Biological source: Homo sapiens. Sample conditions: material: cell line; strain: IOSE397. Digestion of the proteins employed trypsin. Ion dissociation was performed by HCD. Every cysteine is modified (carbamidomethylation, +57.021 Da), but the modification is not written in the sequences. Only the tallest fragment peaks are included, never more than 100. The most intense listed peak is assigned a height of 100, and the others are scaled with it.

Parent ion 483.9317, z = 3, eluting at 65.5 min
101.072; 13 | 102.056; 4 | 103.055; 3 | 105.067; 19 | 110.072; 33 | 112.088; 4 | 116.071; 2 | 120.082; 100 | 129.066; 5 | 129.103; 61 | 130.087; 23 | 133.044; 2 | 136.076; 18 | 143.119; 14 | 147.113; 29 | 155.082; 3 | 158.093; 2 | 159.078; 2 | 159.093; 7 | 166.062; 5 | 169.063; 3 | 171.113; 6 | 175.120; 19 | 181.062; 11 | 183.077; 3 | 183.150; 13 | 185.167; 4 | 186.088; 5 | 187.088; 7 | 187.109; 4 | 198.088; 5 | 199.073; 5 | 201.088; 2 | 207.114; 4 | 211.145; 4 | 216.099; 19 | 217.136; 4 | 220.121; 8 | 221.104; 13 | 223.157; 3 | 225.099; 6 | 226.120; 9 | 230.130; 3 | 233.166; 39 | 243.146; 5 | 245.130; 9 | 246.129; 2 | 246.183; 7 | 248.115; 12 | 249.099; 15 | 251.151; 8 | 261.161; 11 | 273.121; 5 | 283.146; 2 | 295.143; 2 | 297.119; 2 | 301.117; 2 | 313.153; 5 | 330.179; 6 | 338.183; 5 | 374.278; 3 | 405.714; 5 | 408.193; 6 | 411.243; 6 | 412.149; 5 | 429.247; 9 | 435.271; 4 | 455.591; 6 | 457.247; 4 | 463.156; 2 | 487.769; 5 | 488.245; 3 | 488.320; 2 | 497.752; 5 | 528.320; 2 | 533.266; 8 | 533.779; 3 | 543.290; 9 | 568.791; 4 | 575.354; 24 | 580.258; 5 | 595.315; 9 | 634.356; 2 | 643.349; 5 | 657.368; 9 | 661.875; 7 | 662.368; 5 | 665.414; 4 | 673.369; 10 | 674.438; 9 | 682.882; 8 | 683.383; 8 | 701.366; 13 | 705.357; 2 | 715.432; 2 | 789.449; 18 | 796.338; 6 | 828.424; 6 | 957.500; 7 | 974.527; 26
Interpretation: LFSQGQDVSNKVK 0.99
Formula: C63H104N18O21; Monoisotopic mass: 1448.7623 Da; Mass error: +7.5 ppm; Organism: Homo sapiens
Fragment ions: 101.072 immonium Q, 120.082 immonium F, 129.103 y(1)-H2O, 130.087 y(1)-NH3, 147.113 y(1), 233.166 a(2), 246.183 y(2), 261.161 b(2), 273.121 internal SQG, 301.117 internal GQD, 330.179 b(3)-H2O, 374.278 y(3), 429.247 internal VSNK, 487.769 y(9)(2+), 488.320 y(4), 543.290 y(10)-NH3(2+), 575.354 y(5), 595.315 y(11)(2+), 789.449 y(7), 957.500 y(9)-NH3, 974.527 y(9)